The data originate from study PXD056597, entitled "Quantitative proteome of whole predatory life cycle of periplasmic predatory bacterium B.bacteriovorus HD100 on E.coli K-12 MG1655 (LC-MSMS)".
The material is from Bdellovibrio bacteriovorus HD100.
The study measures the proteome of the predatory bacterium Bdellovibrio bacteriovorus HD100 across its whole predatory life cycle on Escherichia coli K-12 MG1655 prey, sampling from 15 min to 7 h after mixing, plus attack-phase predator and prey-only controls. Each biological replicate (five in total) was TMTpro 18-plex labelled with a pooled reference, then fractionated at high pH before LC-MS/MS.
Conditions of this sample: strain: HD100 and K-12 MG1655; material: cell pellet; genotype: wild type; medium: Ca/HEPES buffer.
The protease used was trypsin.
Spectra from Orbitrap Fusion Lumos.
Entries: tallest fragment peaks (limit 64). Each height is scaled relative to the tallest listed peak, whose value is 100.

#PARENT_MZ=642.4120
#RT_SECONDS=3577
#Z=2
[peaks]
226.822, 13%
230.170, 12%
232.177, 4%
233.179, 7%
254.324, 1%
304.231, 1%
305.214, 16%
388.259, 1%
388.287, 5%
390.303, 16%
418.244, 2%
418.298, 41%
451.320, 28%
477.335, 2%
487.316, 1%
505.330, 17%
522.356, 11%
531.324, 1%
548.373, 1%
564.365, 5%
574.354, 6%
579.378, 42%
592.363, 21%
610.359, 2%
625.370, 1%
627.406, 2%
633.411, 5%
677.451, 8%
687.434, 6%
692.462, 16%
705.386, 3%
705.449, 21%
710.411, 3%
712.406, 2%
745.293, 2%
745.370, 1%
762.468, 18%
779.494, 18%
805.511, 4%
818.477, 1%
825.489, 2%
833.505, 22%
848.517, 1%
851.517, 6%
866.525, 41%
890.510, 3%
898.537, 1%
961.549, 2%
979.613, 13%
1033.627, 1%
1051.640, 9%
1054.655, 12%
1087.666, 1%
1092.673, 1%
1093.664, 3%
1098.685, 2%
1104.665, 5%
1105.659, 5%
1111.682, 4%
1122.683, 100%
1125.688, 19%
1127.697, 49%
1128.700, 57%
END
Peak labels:
cleaved tag: 305.214
a1: 390.303
b1: 418.298
y1: 451.320
a2: 477.335
b2-18: 487.316
b2: 505.330
y2: 522.356
a3: 564.365
b3-18: 574.354
y3: 579.378
b3: 592.363
parent-18^2+: 633.411
a4: 677.451
b4-18: 687.434
y4: 692.462
b4: 705.449
b5: 762.468
y5: 779.494
a6: 805.511
b6: 833.505
y6-18: 848.517
y6: 866.525
Putative peptide: (+304.21)-LSSLGAK(+304.21)
Match confidence: 0.99
Formula: C45[13C]14H104N10[15N]4O16; Matched intensity: 50%; Bonds covered: 6 of 6; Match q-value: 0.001; Protein's organism: Bdellovibrio bacteriovorus; Measured neutral mass: 1282.809 Da; Order not fixed by the main ion series: none